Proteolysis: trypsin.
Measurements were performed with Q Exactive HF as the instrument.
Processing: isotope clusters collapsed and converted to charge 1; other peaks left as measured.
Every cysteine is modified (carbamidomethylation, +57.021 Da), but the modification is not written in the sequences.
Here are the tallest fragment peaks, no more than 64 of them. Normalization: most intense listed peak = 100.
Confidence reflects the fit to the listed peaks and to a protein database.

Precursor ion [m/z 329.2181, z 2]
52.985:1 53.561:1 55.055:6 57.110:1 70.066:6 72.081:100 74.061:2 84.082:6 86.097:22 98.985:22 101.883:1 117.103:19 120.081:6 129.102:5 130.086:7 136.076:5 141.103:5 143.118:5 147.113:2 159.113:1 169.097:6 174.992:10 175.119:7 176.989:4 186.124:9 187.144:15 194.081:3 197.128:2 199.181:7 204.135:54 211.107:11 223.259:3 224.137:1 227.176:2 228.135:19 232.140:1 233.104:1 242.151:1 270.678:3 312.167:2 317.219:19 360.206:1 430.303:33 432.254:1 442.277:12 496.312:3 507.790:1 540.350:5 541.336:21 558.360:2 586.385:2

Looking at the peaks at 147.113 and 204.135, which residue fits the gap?
Delta = 57.022; match: glycine (G) (residue mass 57.021).

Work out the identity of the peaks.
147.113,y1 +K
204.135,y2 +G
317.219,y3 +I
430.303,y4 +I
228.135,b3 +AGV
129.102,y1-H2O
130.086,y1-NH3
186.124,y2-H2O
199.181,II-CO internal
227.176,II internal
72.081,immonium V
84.082,immonium K-NH3
86.097,immonium L/I

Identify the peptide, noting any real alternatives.
AGVIIGK [almost certain]

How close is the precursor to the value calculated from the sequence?
m/z calculated: 329.2183. Resulting error: -0.7 ppm.

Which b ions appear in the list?
b3.

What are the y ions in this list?
y1, y2, y3 and y4.

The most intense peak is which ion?
You are looking at immonium V at m/z 72.081, which corresponds to the immonium ion of valine.